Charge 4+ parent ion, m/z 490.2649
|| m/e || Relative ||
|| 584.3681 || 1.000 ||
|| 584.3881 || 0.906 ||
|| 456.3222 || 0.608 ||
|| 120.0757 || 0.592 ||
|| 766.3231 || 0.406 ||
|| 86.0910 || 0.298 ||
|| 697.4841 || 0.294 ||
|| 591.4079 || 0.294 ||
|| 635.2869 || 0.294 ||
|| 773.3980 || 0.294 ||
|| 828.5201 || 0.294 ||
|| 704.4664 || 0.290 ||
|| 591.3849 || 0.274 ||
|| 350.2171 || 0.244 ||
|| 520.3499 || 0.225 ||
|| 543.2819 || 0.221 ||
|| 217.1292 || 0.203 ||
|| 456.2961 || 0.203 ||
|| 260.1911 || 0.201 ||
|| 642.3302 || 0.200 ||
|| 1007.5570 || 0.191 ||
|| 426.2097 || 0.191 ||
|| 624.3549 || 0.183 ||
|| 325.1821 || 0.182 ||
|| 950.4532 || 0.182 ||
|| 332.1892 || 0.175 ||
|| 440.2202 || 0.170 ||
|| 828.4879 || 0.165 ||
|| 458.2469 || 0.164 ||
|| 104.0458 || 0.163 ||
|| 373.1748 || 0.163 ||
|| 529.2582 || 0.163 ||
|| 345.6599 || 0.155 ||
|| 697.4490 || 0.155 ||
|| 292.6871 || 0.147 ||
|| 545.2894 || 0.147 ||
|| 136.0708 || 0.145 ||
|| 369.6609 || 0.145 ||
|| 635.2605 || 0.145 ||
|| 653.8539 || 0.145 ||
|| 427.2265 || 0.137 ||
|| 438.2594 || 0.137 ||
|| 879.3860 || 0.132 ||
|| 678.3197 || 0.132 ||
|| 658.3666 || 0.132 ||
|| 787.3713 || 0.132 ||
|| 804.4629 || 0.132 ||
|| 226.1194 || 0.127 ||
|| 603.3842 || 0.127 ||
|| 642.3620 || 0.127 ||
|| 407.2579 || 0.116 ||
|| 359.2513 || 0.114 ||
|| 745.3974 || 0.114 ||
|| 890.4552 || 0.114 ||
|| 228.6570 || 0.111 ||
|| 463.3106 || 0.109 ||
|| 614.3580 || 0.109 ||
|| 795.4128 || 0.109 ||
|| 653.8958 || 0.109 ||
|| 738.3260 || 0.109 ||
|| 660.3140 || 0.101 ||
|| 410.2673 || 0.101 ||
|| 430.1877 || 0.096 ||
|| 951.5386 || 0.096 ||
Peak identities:
y(4) 456.3222
y(5) +F 603.3842
y(7) +SN 804.4629
y(8) +F 951.5386
b(3) +LVH 350.2171
b(4) +L 463.3106
b(9) 1007.5570
b(8)-H2O 890.4552
Best candidate: LVHLPSC[+57.0215]TVFSNFPVIK (90%)
Modifications: carbamidomethylation on C7
Formula: C92H144N22O23S
Calculated mass: 1957.0495 Da
Error: -9.7 ppm
Share of listed intensity explained: 12%
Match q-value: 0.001
Protein's organism: Homo sapiens

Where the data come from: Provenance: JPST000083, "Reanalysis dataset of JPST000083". Organism: Homo sapiens. Recorded for this sample: strain: 414C2 induced pluripotent stem cell line; material: cells. Cleavage enzyme: trypsin. The instrument was TripleTOF 5600.